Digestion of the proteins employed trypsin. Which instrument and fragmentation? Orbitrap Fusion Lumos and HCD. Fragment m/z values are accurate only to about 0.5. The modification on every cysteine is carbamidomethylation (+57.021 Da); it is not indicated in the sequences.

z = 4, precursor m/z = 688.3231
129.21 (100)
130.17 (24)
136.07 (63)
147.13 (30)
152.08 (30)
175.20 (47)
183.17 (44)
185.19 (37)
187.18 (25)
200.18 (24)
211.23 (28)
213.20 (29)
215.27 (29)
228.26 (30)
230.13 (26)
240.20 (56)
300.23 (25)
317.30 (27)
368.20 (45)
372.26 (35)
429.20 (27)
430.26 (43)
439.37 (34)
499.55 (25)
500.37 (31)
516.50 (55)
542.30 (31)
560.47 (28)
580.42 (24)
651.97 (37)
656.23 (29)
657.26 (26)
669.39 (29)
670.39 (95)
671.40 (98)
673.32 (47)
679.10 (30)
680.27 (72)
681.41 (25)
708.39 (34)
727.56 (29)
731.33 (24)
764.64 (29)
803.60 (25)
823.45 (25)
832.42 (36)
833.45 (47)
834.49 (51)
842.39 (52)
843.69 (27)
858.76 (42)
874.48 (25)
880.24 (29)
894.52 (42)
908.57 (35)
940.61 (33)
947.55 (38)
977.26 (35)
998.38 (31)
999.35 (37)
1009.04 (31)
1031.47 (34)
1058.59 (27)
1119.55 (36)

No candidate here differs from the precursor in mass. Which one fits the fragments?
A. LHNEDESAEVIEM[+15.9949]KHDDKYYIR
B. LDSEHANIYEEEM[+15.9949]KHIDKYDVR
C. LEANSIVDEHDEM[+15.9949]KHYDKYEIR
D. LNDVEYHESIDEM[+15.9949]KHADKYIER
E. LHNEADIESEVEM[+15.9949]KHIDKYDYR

The answer is LNDVEYHESIDEM[+15.9949]KHADKYIER, option D.

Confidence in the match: 0.99
Interpreted peaks:
- 136.07: Y immonium
- 175.20: y1+
- 200.18: a2+
- 211.23: b2-NH3+
- 228.26: b2+
- 516.50: y8++
- 580.42: y4+ or y9++
- 673.32: y16+++
- 708.39: y5+
- 727.56: y17+++
- 803.60: y19+++
- 823.45: y6+
- 832.42: y13++
- 894.52: y7+
- 940.61: y15++
- 1009.04: y16++
- 1031.47: y8+